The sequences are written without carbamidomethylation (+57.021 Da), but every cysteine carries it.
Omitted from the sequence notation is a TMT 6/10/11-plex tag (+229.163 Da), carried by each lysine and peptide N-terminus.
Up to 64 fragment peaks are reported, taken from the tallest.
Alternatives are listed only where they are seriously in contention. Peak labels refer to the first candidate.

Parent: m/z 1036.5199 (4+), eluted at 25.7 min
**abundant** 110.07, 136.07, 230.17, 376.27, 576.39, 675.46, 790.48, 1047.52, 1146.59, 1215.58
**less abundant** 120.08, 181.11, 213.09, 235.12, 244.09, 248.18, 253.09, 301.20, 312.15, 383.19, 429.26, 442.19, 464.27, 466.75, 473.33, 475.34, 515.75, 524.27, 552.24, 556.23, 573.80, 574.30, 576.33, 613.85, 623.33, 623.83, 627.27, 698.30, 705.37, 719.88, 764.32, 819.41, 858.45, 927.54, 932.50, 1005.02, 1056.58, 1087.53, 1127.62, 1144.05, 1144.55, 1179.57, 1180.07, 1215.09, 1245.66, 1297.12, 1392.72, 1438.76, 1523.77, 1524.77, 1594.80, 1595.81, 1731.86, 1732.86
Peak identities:
376.27,y1 +K
475.34,y2 +V
576.39,y3 +T
675.46,y4 +V
790.48,y5 +D
927.54,y6 +H
464.27,y6++
1056.58,y7 +E
1127.62,y8 +A
613.85,y9++ +V
1438.76,y11 +PD
719.88,y11++
301.20,b1 +A
429.26,b3 +GA
576.33,b4 +F
705.37,b5 +E
819.41,b6 +N
932.50,b7 +L
1047.52,b8 +D
1146.59,b9 +V
1245.66,b10 +V
1392.72,b11 +F
1523.77,b12 +M
1594.80,b13 +A
1731.86,b14 +H
1144.05,b19++
1179.57,b20++ +A
1215.09,b21++ +A
213.09,int PD
235.12,int HP
244.09,int EN
253.09,int HD
312.15,int PDV
383.19,int PDVA
442.19,int PSQE
556.23,int PSQEN
627.27,int PSQENA
110.07,H immonium
120.08,F immonium
136.07,Y immonium
230.17,intact tag
1144.55,b19++ M+1
1524.77,b12 M+1
1595.81,b13 M+1
1732.86,b14 M+1
Possible sequences:
  AGAFENLDVVFMAHPSQENAAYLPDVAEHDVTVK: 0.99
Mods: only the fixed ones; Elemental formula: C180[13C]8H286N44[15N]2O57S; Theoretical neutral mass: 4142.0825 Da; Backbone bonds with an ion: 26 of 33; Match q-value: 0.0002

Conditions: The sample was digested using trypsin. Fragmentation method: HCD.